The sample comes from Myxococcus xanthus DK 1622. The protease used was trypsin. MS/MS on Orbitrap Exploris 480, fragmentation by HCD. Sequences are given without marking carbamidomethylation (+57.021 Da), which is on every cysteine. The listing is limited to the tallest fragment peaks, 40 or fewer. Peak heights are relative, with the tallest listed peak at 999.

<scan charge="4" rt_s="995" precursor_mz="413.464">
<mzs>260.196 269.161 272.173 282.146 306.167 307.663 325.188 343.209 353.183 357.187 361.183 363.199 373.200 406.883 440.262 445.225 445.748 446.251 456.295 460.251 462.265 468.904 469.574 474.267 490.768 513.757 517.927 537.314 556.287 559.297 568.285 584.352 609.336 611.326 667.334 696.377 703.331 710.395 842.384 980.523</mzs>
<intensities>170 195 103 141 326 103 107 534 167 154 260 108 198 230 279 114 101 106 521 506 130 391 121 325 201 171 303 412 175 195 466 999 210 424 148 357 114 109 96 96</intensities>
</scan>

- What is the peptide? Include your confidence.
  VFADTHGNVVHLGER (very high, 99%)

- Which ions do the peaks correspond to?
  y5++	306.167
y3+	361.183
y10+++	373.200
y11+++	406.883
y12+++	445.225
y13+++	468.904
y4+	474.267
y9++	490.768
y14+++	517.927
y10++	559.297
y5+	611.326
y12++	667.334
y6+	710.395
b8+	842.384
y9+	980.523

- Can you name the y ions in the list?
  y3, y4, y5, y6, y9, y10, y11, y12, y13 and y14.